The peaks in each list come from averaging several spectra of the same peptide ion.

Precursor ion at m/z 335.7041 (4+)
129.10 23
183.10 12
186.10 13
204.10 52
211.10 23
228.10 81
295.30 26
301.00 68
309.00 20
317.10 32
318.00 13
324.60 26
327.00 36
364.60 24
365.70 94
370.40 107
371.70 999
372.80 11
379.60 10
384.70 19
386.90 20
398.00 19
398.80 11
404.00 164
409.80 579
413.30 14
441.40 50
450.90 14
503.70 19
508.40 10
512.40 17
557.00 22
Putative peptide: INPDKIKDVIGK, 99%
Formula: C60H106N16O18
Matched intensity: 81%
Source protein: Polyribonucleotide nucleotidyltransferase (pnp, P05055)
Taxon: Escherichia coli
Residues the ladder does not order: P3-D4, K5-V9, G11-K12
Annotation:
mz,ion
129.10,y1-H2O
204.10,y2
211.10,b2-NH3
228.10,b2
301.00,y8³⁺
317.10,y3
365.70,y10-H2O³⁺
371.70,y10³⁺
404.00,y11-NH3³⁺ or y11-H2O³⁺
409.80,y11³⁺
557.00,y10²⁺

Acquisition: The sample originates from Escherichia coli. These are CID spectra. Expect fragment mass errors of up to 0.5 m/z.